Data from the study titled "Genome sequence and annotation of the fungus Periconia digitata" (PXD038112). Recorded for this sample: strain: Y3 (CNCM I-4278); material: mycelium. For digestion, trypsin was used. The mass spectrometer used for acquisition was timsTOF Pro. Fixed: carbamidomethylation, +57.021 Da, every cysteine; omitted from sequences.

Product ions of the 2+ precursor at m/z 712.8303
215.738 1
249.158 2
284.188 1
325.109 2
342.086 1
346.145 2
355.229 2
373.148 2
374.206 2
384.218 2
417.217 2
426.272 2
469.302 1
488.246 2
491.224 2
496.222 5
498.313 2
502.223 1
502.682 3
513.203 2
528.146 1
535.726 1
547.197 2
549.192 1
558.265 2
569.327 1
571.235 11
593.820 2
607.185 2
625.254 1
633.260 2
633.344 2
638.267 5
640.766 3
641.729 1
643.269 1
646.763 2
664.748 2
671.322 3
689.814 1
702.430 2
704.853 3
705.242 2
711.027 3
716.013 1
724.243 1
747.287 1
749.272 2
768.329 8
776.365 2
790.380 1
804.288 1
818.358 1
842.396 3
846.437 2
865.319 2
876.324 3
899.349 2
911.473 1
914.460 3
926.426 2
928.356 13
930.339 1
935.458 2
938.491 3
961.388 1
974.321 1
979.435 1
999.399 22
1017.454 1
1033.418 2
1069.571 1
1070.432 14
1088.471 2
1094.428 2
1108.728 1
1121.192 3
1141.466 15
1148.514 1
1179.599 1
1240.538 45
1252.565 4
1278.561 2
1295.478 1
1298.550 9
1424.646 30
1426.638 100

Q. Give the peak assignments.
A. 355.229 -> b4+; 426.272 -> b5+; 535.726 -> y9++; 571.235 -> y10++; 768.329 -> y6+; 928.356 -> y7+; 999.399 -> y8+; 1070.432 -> y9+; 1141.466 -> y10+; 1240.538 -> y11+; 1278.561 -> b12+

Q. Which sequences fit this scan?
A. AIVAAACCNEAFK, probability 0.99

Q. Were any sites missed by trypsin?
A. Missed cleavages: none.